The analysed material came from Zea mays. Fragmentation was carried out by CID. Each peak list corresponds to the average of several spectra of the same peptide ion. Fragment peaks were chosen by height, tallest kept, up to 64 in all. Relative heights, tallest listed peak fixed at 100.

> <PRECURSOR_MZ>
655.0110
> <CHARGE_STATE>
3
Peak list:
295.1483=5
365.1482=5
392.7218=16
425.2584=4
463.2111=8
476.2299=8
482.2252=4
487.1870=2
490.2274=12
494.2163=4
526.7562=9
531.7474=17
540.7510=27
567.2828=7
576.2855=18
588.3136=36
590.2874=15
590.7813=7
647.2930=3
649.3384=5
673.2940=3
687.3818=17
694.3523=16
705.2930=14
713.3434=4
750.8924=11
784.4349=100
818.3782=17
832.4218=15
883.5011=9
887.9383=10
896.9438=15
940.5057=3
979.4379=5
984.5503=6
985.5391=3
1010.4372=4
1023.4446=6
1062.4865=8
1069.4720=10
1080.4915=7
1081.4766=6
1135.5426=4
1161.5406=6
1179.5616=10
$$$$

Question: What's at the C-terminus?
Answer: Arginine, symbol R.

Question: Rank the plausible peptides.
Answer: GLEYIHEHTVPVYIHR
Reliability: 0.99
Other contenders: nothing close

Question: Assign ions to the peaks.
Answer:
- 295.15: y2-17
- 392.72: y6(2+)
- 425.26: y3
- 463.21: b4
- 490.23: b8(2+)
- 531.75: b9-18(2+)
- 540.75: b9(2+)
- 576.29: b5
- 588.31: y4
- 590.29: b10(2+)
- 590.78: b10(2+) 13C
- 687.38: y5
- 694.35: y11(2+)
- 713.34: b6
- 750.89: y12(2+)
- 784.43: y6
- 832.42: y13(2+)
- 883.50: y7
- 887.94: y14-18(2+)
- 896.94: y14(2+)
- 979.44: b8
- 984.55: y8
- 985.54: y8 13C
- 1062.49: b9-18
- 1080.49: b9
- 1081.48: b9 13C
- 1161.54: b10-18
- 1179.56: b10

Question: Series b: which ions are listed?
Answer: b4, b5, b6, b8, b9 and b10.

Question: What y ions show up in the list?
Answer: y3, y4, y5, y6, y7, y8, y11, y12, y13 and y14.